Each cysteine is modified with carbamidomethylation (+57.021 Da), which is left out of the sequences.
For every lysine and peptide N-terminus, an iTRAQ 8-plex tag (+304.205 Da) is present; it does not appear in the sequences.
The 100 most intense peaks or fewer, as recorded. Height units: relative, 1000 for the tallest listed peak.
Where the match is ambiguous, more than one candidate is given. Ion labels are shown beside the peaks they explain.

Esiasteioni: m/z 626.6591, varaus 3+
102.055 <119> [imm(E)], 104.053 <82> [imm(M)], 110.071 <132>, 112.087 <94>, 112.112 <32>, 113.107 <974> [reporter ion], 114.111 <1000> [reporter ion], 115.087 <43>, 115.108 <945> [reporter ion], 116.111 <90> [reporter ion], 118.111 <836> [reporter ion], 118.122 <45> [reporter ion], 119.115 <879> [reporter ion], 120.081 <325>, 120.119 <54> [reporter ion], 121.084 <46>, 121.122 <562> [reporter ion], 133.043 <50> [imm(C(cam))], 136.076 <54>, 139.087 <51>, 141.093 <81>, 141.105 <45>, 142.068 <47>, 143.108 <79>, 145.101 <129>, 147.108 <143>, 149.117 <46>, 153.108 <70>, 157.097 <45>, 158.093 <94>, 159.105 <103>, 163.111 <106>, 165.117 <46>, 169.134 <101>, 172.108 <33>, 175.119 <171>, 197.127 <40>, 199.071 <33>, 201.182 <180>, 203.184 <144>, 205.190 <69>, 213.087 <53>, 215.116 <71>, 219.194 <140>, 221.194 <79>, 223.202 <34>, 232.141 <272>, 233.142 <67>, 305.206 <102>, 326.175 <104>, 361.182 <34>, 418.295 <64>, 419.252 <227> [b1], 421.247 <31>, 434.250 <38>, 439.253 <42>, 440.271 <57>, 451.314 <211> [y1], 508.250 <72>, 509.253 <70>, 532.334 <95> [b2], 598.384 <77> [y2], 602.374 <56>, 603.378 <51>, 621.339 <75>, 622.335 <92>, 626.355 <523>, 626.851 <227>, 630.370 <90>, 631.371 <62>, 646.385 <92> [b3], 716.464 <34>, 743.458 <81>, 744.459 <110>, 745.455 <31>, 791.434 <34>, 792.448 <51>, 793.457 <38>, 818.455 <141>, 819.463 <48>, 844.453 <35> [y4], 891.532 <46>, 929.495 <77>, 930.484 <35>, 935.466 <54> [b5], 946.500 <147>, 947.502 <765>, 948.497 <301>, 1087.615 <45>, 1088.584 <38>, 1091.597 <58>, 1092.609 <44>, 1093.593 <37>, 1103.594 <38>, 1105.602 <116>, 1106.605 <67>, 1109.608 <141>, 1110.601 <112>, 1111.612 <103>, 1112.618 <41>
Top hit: NINCEVDMFK (good)
PTMs: only the fixed ones
Chemical formula: C67[13C]14H132N20[15N]2O24S2
Calculated monoisotopic mass: 1876.9637 Da
Precursor mass error: -4.4 ppm
Share of listed intensity explained: 45%
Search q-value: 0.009
Precursor neutral mass: 1876.955 Da

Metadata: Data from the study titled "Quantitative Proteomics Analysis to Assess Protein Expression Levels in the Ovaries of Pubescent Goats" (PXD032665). The sample was prepared from Capra hircus. Sample conditions: strain: Anhui white goat; material: ovary; itraq mix: prepubertal and pubertal ovaries. The peptides come from proteins digested with trypsin. The instrument was Q Exactive HF.